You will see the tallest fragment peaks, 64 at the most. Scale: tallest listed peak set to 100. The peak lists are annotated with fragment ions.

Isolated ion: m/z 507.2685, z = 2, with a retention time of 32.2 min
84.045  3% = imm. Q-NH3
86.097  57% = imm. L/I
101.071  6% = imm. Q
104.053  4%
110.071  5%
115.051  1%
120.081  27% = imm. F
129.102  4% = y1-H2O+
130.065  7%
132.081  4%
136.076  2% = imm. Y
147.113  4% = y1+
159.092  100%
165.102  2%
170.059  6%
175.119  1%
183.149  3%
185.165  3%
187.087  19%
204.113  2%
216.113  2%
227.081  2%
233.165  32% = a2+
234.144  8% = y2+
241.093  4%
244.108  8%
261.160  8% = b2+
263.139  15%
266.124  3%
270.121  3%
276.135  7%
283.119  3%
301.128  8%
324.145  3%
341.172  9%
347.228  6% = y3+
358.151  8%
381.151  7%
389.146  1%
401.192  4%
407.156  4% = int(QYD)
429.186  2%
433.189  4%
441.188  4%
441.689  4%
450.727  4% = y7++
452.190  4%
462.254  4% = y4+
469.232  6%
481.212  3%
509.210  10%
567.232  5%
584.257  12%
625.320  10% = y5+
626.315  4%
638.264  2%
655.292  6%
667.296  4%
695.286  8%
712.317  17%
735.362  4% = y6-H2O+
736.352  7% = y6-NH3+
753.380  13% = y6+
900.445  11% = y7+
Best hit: IFQYDISK [99%]
Modifications: none | Chemical formula: C48H72N10O14 | Theoretical neutral mass: 1012.5229 Da | Share of listed intensity explained: 39% | Protein's organism: Psylliodes chrysocephalus | Neutral mass: 1012.522 Da

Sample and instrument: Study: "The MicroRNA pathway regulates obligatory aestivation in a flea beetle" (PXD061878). Sample: Psylliodes chrysocephalus. Sample conditions: material: whole body, adult females (pool of 4). Digestion of the proteins employed trypsin. The measurements used Q Exactive as the mass spectrometer and HCD for fragmentation.